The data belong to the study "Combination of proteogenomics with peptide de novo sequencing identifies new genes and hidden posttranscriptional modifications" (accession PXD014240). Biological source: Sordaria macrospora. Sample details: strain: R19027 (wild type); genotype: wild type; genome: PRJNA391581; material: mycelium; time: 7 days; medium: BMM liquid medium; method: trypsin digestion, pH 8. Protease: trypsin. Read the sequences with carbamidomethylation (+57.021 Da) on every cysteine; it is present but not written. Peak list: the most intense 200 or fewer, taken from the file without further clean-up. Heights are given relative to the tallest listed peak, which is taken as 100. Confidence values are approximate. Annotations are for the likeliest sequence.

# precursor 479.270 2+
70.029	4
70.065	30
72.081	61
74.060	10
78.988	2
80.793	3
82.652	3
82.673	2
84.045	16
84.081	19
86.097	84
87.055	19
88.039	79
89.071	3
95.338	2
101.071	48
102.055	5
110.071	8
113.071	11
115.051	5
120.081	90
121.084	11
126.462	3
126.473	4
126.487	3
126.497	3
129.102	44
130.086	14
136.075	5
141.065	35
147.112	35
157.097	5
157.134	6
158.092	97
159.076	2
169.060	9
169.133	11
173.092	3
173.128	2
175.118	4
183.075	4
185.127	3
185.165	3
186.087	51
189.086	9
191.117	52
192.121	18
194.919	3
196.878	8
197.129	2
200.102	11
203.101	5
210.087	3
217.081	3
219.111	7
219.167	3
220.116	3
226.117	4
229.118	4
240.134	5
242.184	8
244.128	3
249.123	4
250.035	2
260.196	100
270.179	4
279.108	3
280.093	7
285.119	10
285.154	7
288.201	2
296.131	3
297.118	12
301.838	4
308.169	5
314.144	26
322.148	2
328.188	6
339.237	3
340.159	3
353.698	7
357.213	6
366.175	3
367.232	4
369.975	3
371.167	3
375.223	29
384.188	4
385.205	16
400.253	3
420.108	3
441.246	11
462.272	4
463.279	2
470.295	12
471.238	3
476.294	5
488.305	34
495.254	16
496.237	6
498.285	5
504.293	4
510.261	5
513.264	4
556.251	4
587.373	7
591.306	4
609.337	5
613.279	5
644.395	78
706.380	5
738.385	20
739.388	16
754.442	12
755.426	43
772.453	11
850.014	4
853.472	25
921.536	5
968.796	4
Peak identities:
147.112 → y1 +K
260.196 → y2 +L
375.223 → y3 +D
488.305 → y4 +L
587.373 → y5 +V
644.395 → y6 +G
772.453 → y7 +Q
186.087 → b2 +NA
314.144 → b3 +Q
371.167 → b4 +G
129.102 → y1-H2O
130.086 → y1-NH3
242.184 → y2-H2O
357.213 → y3-H2O
470.295 → y4-H2O
754.442 → y7-H2O
755.426 → y7-NH3
169.060 → b2-NH3
296.131 → b3-H2O
297.118 → b3-NH3
87.055 → a1
158.092 → a2
157.097 → internal GV
200.102 → internal AQ
229.118 → internal LD
270.179 → internal GVL
285.154 → internal QGV
385.205 → internal GVLD
72.081 → imm V
84.045 → imm Q-NH3
84.081 → imm K-NH3
86.097 → imm L/I
88.039 → imm D
101.071 → imm Q
Suggested sequence: NAQGVLDLK
Conf.: 99%
Modifications: none
Molecular formula: C41H72N12O14
Monoisotopic mass: 956.5291 Da
Intensity explained: 61%
From protein: SUMO-conjugating enzyme UBC9 (SMACR_05584, A0A8S8ZFI8)
Species: Sordaria macrospora
Measured neutral mass: 956.525 Da